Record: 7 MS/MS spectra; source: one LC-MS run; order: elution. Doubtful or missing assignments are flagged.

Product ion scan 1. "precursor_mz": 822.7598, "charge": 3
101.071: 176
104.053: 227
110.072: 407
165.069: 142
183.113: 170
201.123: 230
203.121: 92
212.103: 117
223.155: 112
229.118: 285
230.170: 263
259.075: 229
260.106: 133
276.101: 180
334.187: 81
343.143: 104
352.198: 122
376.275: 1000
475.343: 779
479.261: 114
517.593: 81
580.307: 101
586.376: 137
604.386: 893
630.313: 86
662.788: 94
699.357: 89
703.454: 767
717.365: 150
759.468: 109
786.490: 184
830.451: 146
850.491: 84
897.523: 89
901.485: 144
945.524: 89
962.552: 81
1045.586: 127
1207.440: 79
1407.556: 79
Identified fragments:
ion	m/z
y1 +K(+229.16)	376.28
y2 +V	475.34
y3 +E	604.39
y4 +V	703.45
y6 +QM	962.55
b2 +VE	229.12
b4 +LH	479.26
b5 +T	580.31
b6 +H	717.37
b7 +L	830.45
b8 +A	901.49
y3-H2O	586.38
y6-NH3	945.52
y7-CH4SO	1045.59
b6-H2O	699.36
a2	201.12
int QM	260.11
int M(+15.99)Q	276.10
int LHT-H2O	334.19
int LHT	352.20
immonium Q	101.07
immonium M	104.05
immonium H	110.07
tag ion	230.17
Peptide call: VELHTHLAGQDGVM(+15.99)QMVEVK(+229.16)
Confidence in the match: 90%
Other possibilities: VELHTHLAGQDGVMQM(+15.99)VEVK(+229.16) (5%)
Localization is not certain.
Modified residues: oxidation on M14 and a TMT 6/10/11-plex tag on K20
Cleavages seen: 11 of 19

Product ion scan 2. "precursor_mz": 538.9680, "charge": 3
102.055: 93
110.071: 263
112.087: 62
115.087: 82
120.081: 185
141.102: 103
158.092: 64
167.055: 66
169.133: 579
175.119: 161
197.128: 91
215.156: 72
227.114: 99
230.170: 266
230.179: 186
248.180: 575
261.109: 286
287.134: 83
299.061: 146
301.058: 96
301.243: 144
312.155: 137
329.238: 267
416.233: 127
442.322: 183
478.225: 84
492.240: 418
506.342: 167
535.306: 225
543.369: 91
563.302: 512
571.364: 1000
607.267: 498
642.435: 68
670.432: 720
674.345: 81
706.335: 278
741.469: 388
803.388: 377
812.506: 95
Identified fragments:
ion	m/z
y4	492.24
y5 +D	607.27
y6 +V	706.34
y7 +P	803.39
b1 +(+229.16)-V	329.24
b2 +L	442.32
b3 +E	571.36
b4 +V	670.43
b5 +A	741.47
b6 +A	812.51
y2-NH3	287.13
a1	301.24
a3	543.37
a4	642.44
int PV-CO	169.13
int PV	197.13
int PVD	312.16
immonium E	102.06
immonium R-NH3	112.09
tag ion	230.17
Peptide call: (+229.16)-VLEVAAPVDTSRE
Confidence in the match: 99%
Other possibilities: n/a
Modified residues: a TMT 6/10/11-plex tag on the N-terminus
Cleavages seen: 9 of 12
Peptide ends: one end was not made by the enzyme

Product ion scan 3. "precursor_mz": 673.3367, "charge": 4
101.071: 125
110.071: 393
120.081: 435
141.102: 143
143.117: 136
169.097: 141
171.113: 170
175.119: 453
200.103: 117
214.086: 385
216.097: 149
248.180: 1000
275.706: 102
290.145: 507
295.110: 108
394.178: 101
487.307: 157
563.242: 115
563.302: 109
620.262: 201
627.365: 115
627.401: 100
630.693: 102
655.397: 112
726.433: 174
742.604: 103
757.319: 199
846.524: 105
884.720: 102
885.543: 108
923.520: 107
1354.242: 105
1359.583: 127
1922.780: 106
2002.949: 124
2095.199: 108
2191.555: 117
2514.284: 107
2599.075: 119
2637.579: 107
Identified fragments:
ion	m/z
y1 +R	175.12
y2 +D	290.15
y5 +ASD	563.24
y6 +G	620.26
y7 +H	757.32
y12	1359.58
b3 +(+229.16)-VAS	487.31
b5 +PA	655.40
b6 +A	726.43
b8-H2O	923.52
a5	627.40
int PA-CO	141.10
int PA	169.10
int AQ	200.10
int QS	216.10
int FM(+15.99)	295.11
int FM(+15.99)V	394.18
immonium Q	101.07
immonium H	110.07
immonium F	120.08
Peptide call: (+229.16)-VASPAAQSGAIFM(+15.99)VIENHGASDDR at M+2
Confidence in the match: 90%
Other possibilities: n/a
Modified residues: a TMT 6/10/11-plex tag on the N-terminus and oxidation on M13
Cleavages seen: 9 of 23

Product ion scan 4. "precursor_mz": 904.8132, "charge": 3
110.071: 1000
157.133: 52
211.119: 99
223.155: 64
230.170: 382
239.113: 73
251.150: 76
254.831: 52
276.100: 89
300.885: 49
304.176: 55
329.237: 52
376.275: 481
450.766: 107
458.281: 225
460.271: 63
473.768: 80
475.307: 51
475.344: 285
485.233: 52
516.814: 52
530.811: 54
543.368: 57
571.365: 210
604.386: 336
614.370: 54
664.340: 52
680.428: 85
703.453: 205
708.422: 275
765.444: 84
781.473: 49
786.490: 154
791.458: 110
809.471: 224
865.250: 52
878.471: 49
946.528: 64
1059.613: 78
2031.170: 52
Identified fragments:
ion	m/z
y1 +K(+229.16)	376.28
y2 +V	475.34
y3 +E	604.39
y4 +V	703.45
b1 +(+229.16)-V	329.24
b2 +E	458.28
b3 +L	571.37
b4 +H	708.42
b5 +T	809.47
b6 +H	946.53
b6²⁺	473.77
b7 +L	1059.61
b5-H2O	791.46
a3	543.37
a4	680.43
a5	781.47
int HT-CO	211.12
int LH-CO	223.16
int HT	239.11
int LH	251.15
int M(+15.99)Q	276.10
immonium H	110.07
tag ion	230.17
Peptide call: (+229.16)-VELHTHLAGQ(+0.98)DGIM(+15.99)QMVEVK(+229.16) at M+2
Confidence in the match: 45%
Other possibilities: (+229.16)-VELHTHLAGQDGIM(+15.99)Q(+0.98)MVEVK(+229.16) at M+2 (25%); (+229.16)-VELHTHLAGQDGIM(+15.99)QMVEVK(+229.16) at M+3 (10%); (+229.16)-VELHTHLAGQDGIMQM(+15.99)VEVK(+229.16) at M+3 (5%)

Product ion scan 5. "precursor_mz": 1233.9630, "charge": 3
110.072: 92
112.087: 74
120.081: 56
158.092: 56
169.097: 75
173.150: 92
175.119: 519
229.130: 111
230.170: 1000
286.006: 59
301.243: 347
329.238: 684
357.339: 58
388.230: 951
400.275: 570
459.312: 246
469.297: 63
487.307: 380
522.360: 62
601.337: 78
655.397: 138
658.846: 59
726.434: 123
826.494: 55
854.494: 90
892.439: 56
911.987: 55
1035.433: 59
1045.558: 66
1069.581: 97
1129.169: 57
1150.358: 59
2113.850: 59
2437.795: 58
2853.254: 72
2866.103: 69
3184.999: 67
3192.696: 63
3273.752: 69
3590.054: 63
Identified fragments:
ion	m/z
y1 +R	175.12
y4 +AAA	388.23
y11	1045.56
y12²⁺ +R	601.34
y13²⁺ +D	658.85
y18²⁺	892.44
b1 +(+229.16)-V	329.24
b2 +A	400.28
b3 +S	487.31
b5 +PA	655.40
b6 +A	726.43
b7 +Q	854.49
b10 +SGA	1069.58
y1-NH3	158.09
y2-NH3	229.13
b3-H2O	469.30
a1	301.24
a3	459.31
a7	826.49
int PA	169.10
immonium H	110.07
immonium R-NH3	112.09
immonium F	120.08
tag ion	230.17
Peptide call: (+229.16)-VASPAAQSGAIFMVIENHGASDDRLVSAATDAAAR at M+1
Confidence in the match: 85%
Other possibilities: another sequence or form (15%)
Modified residues: a TMT 6/10/11-plex tag on the N-terminus
Cleavages seen: 13 of 34

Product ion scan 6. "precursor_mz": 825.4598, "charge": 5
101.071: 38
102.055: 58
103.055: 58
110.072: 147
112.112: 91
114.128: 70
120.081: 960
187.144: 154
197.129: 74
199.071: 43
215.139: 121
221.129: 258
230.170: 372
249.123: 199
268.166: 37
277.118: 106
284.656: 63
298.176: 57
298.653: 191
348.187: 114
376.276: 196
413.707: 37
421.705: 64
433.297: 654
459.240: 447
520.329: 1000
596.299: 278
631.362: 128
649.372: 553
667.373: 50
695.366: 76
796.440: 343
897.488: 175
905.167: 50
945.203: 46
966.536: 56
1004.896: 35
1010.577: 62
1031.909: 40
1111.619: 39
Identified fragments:
ion	m/z
y1 +K(+229.16)	376.28
y2 +G	433.30
y3 +S	520.33
y4 +E	649.37
y5 +F	796.44
y6 +T	897.49
y7 +L	1010.58
y8 +T	1111.62
b3 +(+229.16)-GGD	459.24
b4 +H	596.30
b4²⁺	298.65
b5 +V	695.37
b5²⁺	348.19
b6²⁺ +M(+15.99)	421.71
y4-H2O	631.36
a5	667.37
int LT-CO	187.14
int LT-H2O	197.13
int LT	215.14
int TF-CO	221.13
int TF	249.12
int FE	277.12
immonium E	102.06
immonium H	110.07
immonium F	120.08
tag ion	230.17
Peptide call: (+229.16)-GGDHVM(+15.99)LMGLTK(+229.16)PLK(+229.16)EGDEIALTLTFESGK(+229.16) at M+3
Confidence in the match: 50%
Other possibilities: (+229.16)-GGDHVMLM(+15.99)GLTK(+229.16)PLK(+229.16)EGDEIALTLTFESGK(+229.16) at M+3 (40%)
Localization is not certain.

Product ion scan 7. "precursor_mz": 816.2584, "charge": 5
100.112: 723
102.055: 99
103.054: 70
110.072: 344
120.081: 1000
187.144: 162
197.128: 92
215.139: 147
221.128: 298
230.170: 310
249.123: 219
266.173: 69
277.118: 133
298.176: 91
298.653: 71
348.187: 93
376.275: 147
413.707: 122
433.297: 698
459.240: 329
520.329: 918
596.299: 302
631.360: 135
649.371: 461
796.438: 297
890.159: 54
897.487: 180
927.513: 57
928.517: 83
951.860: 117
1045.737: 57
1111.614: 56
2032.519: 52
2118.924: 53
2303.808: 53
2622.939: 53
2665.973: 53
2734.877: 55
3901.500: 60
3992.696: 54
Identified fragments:
ion	m/z
y1 +K(+229.16)	376.28
y2 +G	433.30
y3 +S	520.33
y4 +E	649.37
y5 +F	796.44
y6 +T	897.49
y8 +TL	1111.61
b3 +(+229.16)-GGD	459.24
b4 +H	596.30
b4²⁺	298.65
b5²⁺ +V	348.19
b6²⁺ +M	413.71
y4-H2O	631.36
int LT-CO	187.14
int LT-H2O	197.13
int LT	215.14
int TF-CO	221.13
int TF	249.12
int FE	277.12
immonium E	102.06
immonium H	110.07
immonium F	120.08
tag ion	230.17
Peptide call: (+229.16)-GGDHVMLMGLAK(+229.16)PLK(+229.16)EGDEIALTLTFESGK(+229.16) at M+3
Confidence in the match: 90%
Other possibilities: n/a
Modified residues: a TMT 6/10/11-plex tag on the N-terminus, a TMT 6/10/11-plex tag on K12, a TMT 6/10/11-plex tag on K15 and a TMT 6/10/11-plex tag on K30
Cleavages seen: 11 of 29

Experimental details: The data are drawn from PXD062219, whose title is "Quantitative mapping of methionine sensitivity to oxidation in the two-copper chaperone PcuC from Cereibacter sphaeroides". This one is from Cereibacter sphaeroides. Recorded for this sample: material: purified recombinant protein (PcuC). For digestion, trypsin was used. Spectra from Q Exactive.